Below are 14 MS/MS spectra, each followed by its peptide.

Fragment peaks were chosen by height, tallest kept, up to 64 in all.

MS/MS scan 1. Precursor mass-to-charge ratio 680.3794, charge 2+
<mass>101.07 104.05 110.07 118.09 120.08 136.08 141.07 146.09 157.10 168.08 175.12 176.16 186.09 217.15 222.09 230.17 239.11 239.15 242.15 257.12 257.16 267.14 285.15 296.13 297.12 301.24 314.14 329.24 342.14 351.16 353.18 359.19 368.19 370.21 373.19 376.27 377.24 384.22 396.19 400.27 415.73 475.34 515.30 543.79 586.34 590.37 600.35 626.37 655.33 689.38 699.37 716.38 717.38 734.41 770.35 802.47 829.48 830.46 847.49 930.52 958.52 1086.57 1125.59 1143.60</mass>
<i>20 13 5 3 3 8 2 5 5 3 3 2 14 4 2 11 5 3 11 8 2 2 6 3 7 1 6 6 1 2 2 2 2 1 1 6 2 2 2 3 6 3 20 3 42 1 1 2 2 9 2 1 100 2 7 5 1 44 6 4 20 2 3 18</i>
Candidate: (+229.16)-VADAMLQQGVV
Posterior probability: 99%
Runners-up: -
Marked peaks: 118.09 y1 | 217.15 y2 | 329.24 b1 | 400.27 b2 | 515.30 b3 | 586.34 b4 | 717.38 b5 | 830.46 b6 | 958.52 b7 | 1086.57 b8 | 1143.60 b9 | 384.22 y4-H2O | 699.37 b5-H2O | 1125.59 b9-H2O | 301.24 a1 | 689.38 a5 | 802.47 a6 | 930.52 a7 | 157.10 int GV | 186.09 int QG | 242.15 int LQ | 257.12 int QQ | 285.15 int QGV | 314.14 int QQG | 370.21 int LQQ | 373.19 int MLQ | 101.07 Q immonium | 104.05 M immonium | 230.17 intact tag

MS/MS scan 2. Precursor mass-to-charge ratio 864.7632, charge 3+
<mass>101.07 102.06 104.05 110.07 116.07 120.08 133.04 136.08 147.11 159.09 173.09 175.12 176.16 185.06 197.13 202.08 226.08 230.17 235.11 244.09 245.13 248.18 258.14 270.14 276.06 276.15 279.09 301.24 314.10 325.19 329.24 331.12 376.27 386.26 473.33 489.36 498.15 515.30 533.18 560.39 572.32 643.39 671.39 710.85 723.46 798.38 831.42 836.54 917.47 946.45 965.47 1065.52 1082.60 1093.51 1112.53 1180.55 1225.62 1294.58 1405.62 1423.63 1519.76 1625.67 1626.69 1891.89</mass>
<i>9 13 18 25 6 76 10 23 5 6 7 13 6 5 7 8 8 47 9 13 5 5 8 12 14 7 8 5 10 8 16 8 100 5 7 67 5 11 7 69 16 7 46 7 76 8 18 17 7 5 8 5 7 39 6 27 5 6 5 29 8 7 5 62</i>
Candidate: (+229.16)-VGEGVC(+57.02)DFSNESDMLYALK(+229.16)
Posterior probability: 99%
Runners-up: -
Marked peaks: 376.27 y1 | 489.36 y2 | 560.39 y3 | 723.46 y4 | 836.54 y5 | 1082.60 y7 | 329.24 b1 | 386.26 b2 | 515.30 b3 | 572.32 b4 | 671.39 b5 | 831.42 b6 | 946.45 b7 | 1093.51 b8 | 1180.55 b9 | 1294.58 b10 | 1423.63 b11 | 1405.62 b11-H2O | 301.24 a1 | 643.39 a5 | 1065.52 a8 | 202.08 int SN | 226.08 int NE-H2O | 235.11 int FS | 244.09 int NE | 245.13 int ML | 276.06 int C(+57.02)D | 331.12 int SNE | 102.06 E immonium | 104.05 M immonium | 120.08 F immonium | 133.04 C(cam) immonium | 136.08 Y immonium | 230.17 intact tag

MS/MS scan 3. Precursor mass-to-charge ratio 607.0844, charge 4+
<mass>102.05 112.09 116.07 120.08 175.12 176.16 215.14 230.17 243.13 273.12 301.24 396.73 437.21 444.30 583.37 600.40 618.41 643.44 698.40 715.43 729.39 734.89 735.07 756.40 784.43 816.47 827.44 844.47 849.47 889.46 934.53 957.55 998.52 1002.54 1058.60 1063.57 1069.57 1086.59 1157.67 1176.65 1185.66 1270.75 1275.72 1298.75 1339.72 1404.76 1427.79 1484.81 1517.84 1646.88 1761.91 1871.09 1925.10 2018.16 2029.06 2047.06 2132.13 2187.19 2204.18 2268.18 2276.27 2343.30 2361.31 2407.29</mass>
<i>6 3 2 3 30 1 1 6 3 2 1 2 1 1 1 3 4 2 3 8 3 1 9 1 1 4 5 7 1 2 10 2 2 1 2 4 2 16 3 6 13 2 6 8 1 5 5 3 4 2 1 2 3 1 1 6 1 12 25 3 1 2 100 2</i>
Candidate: (+229.16)-TLRDELEVIEGM(+15.99)K(+229.16)FDR
Posterior probability: 99%
Runners-up: -
Marked peaks: 175.12 y1 | 437.21 y3 | 998.52 y6 | 1339.72 y9 | 734.89 y10^2 | 444.30 b2 | 600.40 b3 | 715.43 b4 | 844.47 b5 | 957.55 b6 | 1086.59 b7 | 1185.66 b8 | 1298.75 b9 | 1427.79 b10 | 1484.81 b11 | 273.12 y2-NH3 | 934.53 y6-CH4SO | 1063.57 y7-CH4SO | 1176.65 y8-CH4SO | 1275.72 y9-CH4SO | 1404.76 y10-CH4SO | 1517.84 y11-CH4SO | 1646.88 y12-CH4SO | 1761.91 y13-CH4SO | 583.37 b3-NH3 | 698.40 b4-NH3 | 827.44 b5-NH3 | 1069.57 b7-NH3 | 1925.10 b13-CH4SO | 2187.19 b15-CH4SO | 816.47 a5 | 1058.60 a7 | 1157.67 a8 | 1270.75 a9 | 102.05 E immonium | 112.09 R-NH3 immonium | 120.08 F immonium | 230.17 intact tag

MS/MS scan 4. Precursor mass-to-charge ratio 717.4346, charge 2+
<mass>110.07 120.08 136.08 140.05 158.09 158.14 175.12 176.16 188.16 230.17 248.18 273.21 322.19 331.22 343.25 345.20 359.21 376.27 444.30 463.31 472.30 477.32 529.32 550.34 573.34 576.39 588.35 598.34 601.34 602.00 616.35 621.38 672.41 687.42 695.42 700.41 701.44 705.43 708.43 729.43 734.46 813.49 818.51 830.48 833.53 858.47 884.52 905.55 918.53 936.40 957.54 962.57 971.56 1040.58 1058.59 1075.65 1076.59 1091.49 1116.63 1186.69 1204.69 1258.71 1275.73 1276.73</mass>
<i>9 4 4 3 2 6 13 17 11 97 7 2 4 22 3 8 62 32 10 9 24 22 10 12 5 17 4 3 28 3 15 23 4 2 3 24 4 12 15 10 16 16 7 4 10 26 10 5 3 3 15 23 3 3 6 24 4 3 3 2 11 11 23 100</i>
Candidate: (+229.16)-ELEVIASSK(+229.16)
Posterior probability: 99%
Runners-up: -
Marked peaks: 376.27 y1 | 463.31 y2 | 550.34 y3 | 621.38 y4 | 734.46 y5 | 833.53 y6 | 962.57 y7 | 1075.65 y8 | 359.21 b1 | 472.30 b2 | 601.34 b3 | 700.41 b4 | 813.49 b5 | 884.52 b6 | 971.56 b7 | 1058.59 b8 | 1040.58 b8-H2O | 331.22 a1 | 444.30 a2 | 573.34 a3 | 672.41 a4 | 708.43 precursor-H2O^2 | 230.17 intact tag

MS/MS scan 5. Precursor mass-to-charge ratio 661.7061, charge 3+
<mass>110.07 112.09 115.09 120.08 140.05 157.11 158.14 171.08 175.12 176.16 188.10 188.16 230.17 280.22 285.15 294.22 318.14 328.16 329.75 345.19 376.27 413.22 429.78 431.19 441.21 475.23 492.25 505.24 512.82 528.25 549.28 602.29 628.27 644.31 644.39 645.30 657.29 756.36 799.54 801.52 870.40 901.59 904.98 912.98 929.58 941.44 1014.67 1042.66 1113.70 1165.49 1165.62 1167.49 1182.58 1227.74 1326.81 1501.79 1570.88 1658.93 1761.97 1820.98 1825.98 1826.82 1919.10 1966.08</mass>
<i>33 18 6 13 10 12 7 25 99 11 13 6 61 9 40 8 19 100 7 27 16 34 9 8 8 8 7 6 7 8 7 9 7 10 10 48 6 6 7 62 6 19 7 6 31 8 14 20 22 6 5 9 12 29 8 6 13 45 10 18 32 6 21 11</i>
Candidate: (+229.16)-K(+229.16)VDGALANVEDTHR
Posterior probability: 99%
Runners-up: -
Marked peaks: 175.12 y1 | 413.22 y3 | 528.25 y4 | 657.29 y5 | 756.36 y6 | 870.40 y7 | 941.44 y8 | 1182.58 y11 | 294.22 b1^2 | 801.52 b3 | 429.78 b4^2 | 929.58 b5 | 1042.66 b6 | 1113.70 b7 | 1227.74 b8 | 1326.81 b9 | 1570.88 b11 | 157.11 y1-H2O | 901.59 a5 | 1014.67 a6 | 285.15 int ANV | 110.07 H immonium | 112.09 R-NH3 immonium | 230.17 intact tag

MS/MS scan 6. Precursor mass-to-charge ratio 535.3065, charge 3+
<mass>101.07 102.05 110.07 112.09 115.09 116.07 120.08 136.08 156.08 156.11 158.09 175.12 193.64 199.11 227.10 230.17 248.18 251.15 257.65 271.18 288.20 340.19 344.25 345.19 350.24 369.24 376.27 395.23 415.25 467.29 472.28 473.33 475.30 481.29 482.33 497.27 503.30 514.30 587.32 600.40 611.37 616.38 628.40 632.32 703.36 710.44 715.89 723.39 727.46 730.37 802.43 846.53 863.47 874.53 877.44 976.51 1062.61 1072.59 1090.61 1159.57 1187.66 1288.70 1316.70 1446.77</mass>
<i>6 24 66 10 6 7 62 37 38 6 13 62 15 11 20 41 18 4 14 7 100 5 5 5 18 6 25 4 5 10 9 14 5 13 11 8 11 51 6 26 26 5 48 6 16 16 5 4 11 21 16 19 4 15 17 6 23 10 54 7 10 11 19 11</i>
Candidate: (+229.16)-RLEVFSEPELR
Posterior probability: 99%
Runners-up: -
Marked peaks: 175.12 y1 | 288.20 y2 | 514.30 y4 | 257.65 y4^2 | 730.37 y6 | 877.44 y7 | 976.51 y8 | 193.64 b1^2 | 628.40 b3 | 727.46 b4 | 874.53 b5 | 481.29 b6^2 | 1090.61 b7 | 1187.66 b8 | 1316.70 b9 | 158.09 y1-NH3 | 271.18 y2-NH3 | 497.27 y4-NH3 | 482.33 b2-NH3 | 611.37 b3-NH3 | 710.44 b4-NH3 | 472.28 b6-H2O^2 | 1072.59 b7-H2O | 600.40 a3 | 846.53 a5 | 1062.61 a7 | 1288.70 a9 | 199.11 int EP-CO | 227.10 int EP | 340.19 int PEL | 102.05 E immonium | 112.09 R-NH3 immonium | 120.08 F immonium | 230.17 intact tag

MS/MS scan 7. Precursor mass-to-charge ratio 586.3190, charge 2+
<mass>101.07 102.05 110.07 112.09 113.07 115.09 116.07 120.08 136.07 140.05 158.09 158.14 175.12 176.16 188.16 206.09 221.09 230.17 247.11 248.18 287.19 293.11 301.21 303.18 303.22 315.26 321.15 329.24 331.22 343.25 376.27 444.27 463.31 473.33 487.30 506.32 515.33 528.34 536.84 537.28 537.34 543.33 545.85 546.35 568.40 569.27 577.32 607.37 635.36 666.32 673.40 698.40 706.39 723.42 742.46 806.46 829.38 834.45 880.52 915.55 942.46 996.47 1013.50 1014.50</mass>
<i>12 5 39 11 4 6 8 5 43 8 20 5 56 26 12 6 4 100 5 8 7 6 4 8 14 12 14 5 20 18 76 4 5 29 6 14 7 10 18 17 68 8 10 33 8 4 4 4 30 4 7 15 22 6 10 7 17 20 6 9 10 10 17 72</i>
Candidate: (+229.16)-LYEAQYR
Posterior probability: 99%
Runners-up: -
Marked peaks: 175.12 y1 | 537.28 y4 | 666.32 y5 | 829.38 y6 | 343.25 b1 | 506.32 b2 | 635.36 b3 | 706.39 b4 | 834.45 b5 | 158.09 y1-NH3 | 321.15 y2-NH3 | 315.26 a1 | 607.37 a3 | 806.46 a5 | 101.07 Q immonium | 102.05 E immonium | 112.09 R-NH3 immonium | 136.07 Y immonium | 230.17 intact tag

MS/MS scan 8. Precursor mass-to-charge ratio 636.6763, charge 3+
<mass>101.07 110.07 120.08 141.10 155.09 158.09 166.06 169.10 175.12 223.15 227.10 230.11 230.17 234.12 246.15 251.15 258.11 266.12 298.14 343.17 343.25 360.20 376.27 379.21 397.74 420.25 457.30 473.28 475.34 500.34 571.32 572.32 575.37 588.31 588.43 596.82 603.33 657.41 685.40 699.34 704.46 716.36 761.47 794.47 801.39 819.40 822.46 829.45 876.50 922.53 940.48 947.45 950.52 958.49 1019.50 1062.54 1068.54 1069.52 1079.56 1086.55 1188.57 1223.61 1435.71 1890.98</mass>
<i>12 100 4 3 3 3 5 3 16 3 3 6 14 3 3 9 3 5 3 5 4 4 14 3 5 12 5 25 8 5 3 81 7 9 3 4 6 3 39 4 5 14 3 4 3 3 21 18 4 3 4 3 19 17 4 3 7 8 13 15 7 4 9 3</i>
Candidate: (+229.16)-LNDLHQELQDLNAR
Posterior probability: 99%
Runners-up: -
Marked peaks: 175.12 y1 | 246.15 y2 | 360.20 y3 | 473.28 y4 | 588.31 y5 | 716.36 y6 | 829.45 y7 | 958.49 y8 | 1086.55 y9 | 1223.61 y10 | 343.25 b1 | 457.30 b2 | 572.32 b3 | 685.40 b4 | 822.46 b5 | 950.52 b6 | 1079.56 b7 | 596.82 b8^2 | 158.09 y1-NH3 | 343.17 y3-NH3 | 699.34 y6-NH3 | 940.48 y8-H2O | 1068.54 y9-H2O | 1069.52 y9-NH3 | 1062.54 b7-NH3 | 657.41 a4 | 794.47 a5 | 922.53 a6 | 223.15 int LH-CO | 230.11 int QE-CO | 251.15 int LH | 258.11 int QE | 266.12 int HQ | 379.21 int LHQ | 101.07 Q immonium | 110.07 H immonium | 230.17 intact tag

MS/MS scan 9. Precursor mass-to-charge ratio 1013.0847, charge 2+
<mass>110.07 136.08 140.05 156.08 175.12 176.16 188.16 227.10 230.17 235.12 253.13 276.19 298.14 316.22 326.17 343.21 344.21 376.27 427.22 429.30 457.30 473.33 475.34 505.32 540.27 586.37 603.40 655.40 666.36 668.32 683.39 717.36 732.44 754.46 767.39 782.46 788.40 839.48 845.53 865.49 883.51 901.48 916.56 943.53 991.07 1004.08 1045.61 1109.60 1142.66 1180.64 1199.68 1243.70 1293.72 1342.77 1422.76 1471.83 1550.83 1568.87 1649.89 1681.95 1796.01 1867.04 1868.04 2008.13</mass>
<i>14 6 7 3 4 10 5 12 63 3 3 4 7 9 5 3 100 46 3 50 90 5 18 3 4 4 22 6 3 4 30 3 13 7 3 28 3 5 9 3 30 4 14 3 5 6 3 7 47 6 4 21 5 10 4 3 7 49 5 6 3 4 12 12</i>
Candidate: (+229.16)-NLPEVTPEALEQVK(+229.16)
Posterior probability: 99%
Runners-up: -
Marked peaks: 376.27 y1 | 475.34 y2 | 603.40 y3 | 732.44 y4 | 845.53 y5 | 916.56 y6 | 1045.61 y7 | 1142.66 y8 | 1243.70 y9 | 1342.77 y10 | 1471.83 y11 | 1568.87 y12 | 1681.95 y13 | 344.21 b1 | 457.30 b2 | 683.39 b4 | 782.46 b5 | 883.51 b6 | 1109.60 b8 | 1180.64 b9 | 1293.72 b10 | 1422.76 b11 | 1550.83 b12 | 1649.89 b13 | 586.37 y3-NH3 | 666.36 b4-NH3 | 865.49 b6-H2O | 316.22 a1 | 429.30 a2 | 655.40 a4 | 754.46 a5 | 1004.08 precursor-H2O^2 | 227.10 int PE | 298.14 int PEA | 326.17 int PEV | 427.22 int PEVT | 540.27 int PEALE | 668.32 int PEALEQ | 230.17 intact tag

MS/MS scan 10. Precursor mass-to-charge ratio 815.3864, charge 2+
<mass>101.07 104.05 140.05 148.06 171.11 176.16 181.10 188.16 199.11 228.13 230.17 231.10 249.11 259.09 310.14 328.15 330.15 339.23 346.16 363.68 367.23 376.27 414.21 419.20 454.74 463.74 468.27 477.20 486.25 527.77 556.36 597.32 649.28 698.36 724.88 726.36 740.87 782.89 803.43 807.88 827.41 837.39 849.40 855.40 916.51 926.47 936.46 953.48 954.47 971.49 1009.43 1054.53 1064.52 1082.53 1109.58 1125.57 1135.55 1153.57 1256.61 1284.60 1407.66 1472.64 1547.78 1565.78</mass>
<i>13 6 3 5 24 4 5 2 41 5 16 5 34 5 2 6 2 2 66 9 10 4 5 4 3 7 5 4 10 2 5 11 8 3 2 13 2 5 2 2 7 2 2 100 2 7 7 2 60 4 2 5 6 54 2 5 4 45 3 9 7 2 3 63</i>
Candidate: (+229.16)-HTEEEVQAMPTE
Posterior probability: 99%
Runners-up: -
Marked peaks: 148.06 y1 | 249.11 y2 | 346.16 y3 | 477.20 y4 | 367.23 b1 | 468.27 b2 | 597.32 b3 | 726.36 b4 | 855.40 b5 | 954.47 b6 | 1082.53 b7 | 1153.57 b8 | 1284.60 b9 | 231.10 y2-H2O | 328.15 y3-H2O | 837.39 b5-H2O | 936.46 b6-H2O | 1064.52 b7-H2O | 1135.55 b8-H2O | 339.23 a1 | 698.36 a4 | 827.41 a5 | 926.47 a6 | 1054.53 a7 | 1125.57 a8 | 1256.61 a9 | 171.11 int PT-CO | 181.10 int PT-H2O | 199.11 int PT | 228.13 int VQ | 259.09 int EE | 330.15 int MPT | 101.07 Q immonium | 104.05 M immonium | 230.17 intact tag

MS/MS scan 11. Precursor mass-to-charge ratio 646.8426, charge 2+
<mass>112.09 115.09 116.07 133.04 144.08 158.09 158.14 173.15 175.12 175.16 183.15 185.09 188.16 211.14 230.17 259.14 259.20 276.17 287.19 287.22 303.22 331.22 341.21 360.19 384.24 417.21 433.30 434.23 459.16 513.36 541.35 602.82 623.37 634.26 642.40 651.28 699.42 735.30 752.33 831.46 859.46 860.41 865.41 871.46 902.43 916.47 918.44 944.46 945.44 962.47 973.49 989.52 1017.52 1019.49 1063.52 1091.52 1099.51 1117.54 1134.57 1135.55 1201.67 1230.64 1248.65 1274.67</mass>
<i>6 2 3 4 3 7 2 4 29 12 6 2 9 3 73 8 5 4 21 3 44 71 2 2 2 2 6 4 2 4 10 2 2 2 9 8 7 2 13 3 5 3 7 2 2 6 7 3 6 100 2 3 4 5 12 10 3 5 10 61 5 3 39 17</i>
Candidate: (+229.16)-TPLTGC(+57.02)GTTR
Posterior probability: 99%
Runners-up: -
Marked peaks: 175.12 y1 | 276.17 y2 | 434.23 y4 | 651.28 y6 | 752.33 y7 | 865.41 y8 | 962.47 y9 | 331.22 b1 | 541.35 b3 | 642.40 b4 | 699.42 b5 | 859.46 b6 | 916.47 b7 | 1017.52 b8 | 158.09 y1-NH3 | 259.14 y2-NH3 | 360.19 y3-NH3 | 417.21 y4-NH3 | 634.26 y6-NH3 | 735.30 y7-NH3 | 944.46 y9-H2O | 945.44 y9-NH3 | 303.22 a1 | 513.36 a3 | 831.46 a6 | 989.52 a8 | 183.15 int PL-CO | 211.14 int PL | 112.09 R-NH3 immonium | 133.04 C(cam) immonium | 230.17 intact tag

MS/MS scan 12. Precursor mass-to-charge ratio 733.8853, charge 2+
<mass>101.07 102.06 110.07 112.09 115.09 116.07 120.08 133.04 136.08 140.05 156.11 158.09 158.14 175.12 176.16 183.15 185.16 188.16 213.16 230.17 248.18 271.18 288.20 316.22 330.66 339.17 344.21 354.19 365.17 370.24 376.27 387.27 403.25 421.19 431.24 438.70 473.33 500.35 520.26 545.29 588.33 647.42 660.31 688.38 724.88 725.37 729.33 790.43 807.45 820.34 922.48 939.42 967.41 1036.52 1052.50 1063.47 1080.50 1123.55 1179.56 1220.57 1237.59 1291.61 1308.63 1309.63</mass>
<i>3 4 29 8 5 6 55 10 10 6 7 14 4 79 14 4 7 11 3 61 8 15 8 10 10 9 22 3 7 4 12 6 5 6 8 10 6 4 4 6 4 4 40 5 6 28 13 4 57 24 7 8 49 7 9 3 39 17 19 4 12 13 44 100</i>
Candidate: (+229.16)-NSNDC(+57.02)FLVLR
Posterior probability: 99%
Runners-up: -
Marked peaks: 175.12 y1 | 288.20 y2 | 387.27 y3 | 500.35 y4 | 647.42 y5 | 807.45 y6 | 922.48 y7 | 1036.52 y8 | 1123.55 y9 | 344.21 b1 | 431.24 b2 | 545.29 b3 | 660.31 b4 | 820.34 b5 | 967.41 b6 | 1080.50 b7 | 1179.56 b8 | 158.09 y1-NH3 | 271.18 y2-NH3 | 370.24 y3-NH3 | 790.43 y6-NH3 | 1063.47 b7-NH3 | 316.22 a1 | 403.25 a2 | 939.42 a6 | 1052.50 a7 | 724.88 precursor-H2O^2 | 725.37 precursor-NH3^2 | 185.16 int LV-CO | 213.16 int LV | 421.19 int C(+57.02)FL | 520.26 int C(+57.02)FLV | 112.09 R-NH3 immonium | 120.08 F immonium | 133.04 C(cam) immonium | 230.17 intact tag

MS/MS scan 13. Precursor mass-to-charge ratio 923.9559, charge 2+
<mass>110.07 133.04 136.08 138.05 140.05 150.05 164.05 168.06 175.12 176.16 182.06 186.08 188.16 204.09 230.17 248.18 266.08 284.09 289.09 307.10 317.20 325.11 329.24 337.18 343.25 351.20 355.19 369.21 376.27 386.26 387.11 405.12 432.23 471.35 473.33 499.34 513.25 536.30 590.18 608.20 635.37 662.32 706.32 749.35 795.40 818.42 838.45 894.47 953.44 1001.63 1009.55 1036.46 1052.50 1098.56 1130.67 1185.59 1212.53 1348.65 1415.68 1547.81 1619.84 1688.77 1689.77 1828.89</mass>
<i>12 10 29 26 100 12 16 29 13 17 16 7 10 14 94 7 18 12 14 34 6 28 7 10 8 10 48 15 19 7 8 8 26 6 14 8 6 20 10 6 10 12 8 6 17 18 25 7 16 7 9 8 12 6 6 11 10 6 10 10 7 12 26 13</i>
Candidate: (+229.16)-SDTESGFVC(+57.02)VC(+57.02)K(+229.16)
Posterior probability: 99%
Runners-up: -
Marked peaks: 376.27 y1 | 536.30 y2 | 635.37 y3 | 795.40 y4 | 894.47 y5 | 1098.56 y7 | 1185.59 y8 | 1415.68 y10 | 317.20 b1 | 432.23 b2 | 662.32 b4 | 749.35 b5 | 953.44 b7 | 1052.50 b8 | 1212.53 b9 | 133.04 C(cam) immonium | 230.17 intact tag

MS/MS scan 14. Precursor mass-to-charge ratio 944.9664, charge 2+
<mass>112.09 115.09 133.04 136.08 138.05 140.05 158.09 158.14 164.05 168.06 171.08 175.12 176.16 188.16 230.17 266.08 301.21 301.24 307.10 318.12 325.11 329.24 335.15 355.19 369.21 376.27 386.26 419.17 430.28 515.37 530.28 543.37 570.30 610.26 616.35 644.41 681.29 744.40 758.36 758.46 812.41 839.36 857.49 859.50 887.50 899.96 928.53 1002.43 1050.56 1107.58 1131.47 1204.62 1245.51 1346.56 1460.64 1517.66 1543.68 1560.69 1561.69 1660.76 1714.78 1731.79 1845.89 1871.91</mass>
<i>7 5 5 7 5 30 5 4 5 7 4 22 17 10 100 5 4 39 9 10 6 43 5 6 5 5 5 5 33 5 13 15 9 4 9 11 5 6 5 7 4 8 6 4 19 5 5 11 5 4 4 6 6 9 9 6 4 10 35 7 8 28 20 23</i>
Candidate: (+229.16)-VTLTNEYGTASSTC(+57.02)R
Posterior probability: 99%
Runners-up: -
Marked peaks: 175.12 y1 | 335.15 y2 | 610.26 y5 | 681.29 y6 | 839.36 y8 | 1002.43 y9 | 1131.47 y10 | 1245.51 y11 | 1346.56 y12 | 1560.69 y14 | 329.24 b1 | 430.28 b2 | 543.37 b3 | 644.41 b4 | 758.46 b5 | 887.50 b6 | 1050.56 b7 | 1107.58 b8 | 158.09 y1-NH3 | 318.12 y2-NH3 | 419.17 y3-NH3 | 301.24 a1 | 515.37 a3 | 859.50 a6 | 112.09 R-NH3 immonium | 133.04 C(cam) immonium | 136.08 Y immonium | 230.17 intact tag

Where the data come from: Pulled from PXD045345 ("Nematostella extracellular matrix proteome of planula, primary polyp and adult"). The sample comes from Nematostella vectensis. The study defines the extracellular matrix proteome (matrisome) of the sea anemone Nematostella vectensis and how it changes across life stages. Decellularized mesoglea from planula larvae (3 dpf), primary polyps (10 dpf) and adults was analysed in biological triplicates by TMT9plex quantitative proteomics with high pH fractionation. Digestion was done with trypsin. The spectra were recorded on Q Exactive.